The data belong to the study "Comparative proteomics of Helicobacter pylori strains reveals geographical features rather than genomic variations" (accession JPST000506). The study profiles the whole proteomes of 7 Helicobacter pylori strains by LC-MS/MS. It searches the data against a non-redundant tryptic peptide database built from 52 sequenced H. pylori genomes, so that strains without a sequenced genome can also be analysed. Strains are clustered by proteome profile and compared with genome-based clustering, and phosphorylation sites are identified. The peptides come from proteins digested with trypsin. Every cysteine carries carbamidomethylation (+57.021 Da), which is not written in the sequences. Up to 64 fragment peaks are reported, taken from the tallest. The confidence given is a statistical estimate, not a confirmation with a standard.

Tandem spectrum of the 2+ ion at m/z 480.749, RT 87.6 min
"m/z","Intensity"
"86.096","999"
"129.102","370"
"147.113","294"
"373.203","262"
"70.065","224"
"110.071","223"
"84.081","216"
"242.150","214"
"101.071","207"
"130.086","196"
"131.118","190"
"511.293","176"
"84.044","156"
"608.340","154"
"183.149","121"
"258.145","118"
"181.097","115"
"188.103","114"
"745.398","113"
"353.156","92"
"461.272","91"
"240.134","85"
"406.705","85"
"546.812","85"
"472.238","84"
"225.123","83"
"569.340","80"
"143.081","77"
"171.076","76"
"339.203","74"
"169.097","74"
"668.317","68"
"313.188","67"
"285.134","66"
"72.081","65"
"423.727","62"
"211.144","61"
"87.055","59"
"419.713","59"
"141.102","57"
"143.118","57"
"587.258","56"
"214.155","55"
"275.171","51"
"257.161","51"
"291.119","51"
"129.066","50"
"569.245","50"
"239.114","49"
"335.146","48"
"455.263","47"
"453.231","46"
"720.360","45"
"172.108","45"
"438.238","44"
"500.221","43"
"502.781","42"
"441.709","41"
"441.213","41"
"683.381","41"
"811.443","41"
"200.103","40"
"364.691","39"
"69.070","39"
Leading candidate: NTHFSVQK, 0.99
Modified residues: none
Formula: C42H65N13O13
Bond coverage: 7 of 7
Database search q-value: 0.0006
Protein: Uncharacterized RNA pseudouridine synthase HP_0956 (HP_0956, O25610)
Position in protein: 45-52
Species: Helicobacter pylori
Neutral mass: 959.483 Da
Order not shown by the fragments: none
Matched peaks:
  129.10 y1-18
  147.11 y1
  373.20 y6^2
  110.07 imm(H)
  84.08 imm(K-17)
  101.07 imm(Q)
  130.09 y1-17
  84.04 imm(Q-17)
  608.34 y5
  258.15 y2-17
  188.10 a2
  745.40 y6
  353.16 b3
  461.27 y4
  472.24 precursor-17^2
  668.32 b6-18
  72.08 imm(V)
  423.73 y7^2
  87.06 a1
  587.26 b5
  275.17 y2
  257.16 y2-18
  569.25 b5-18
  335.15 b3-18
  500.22 b4
  364.69 y6-17^2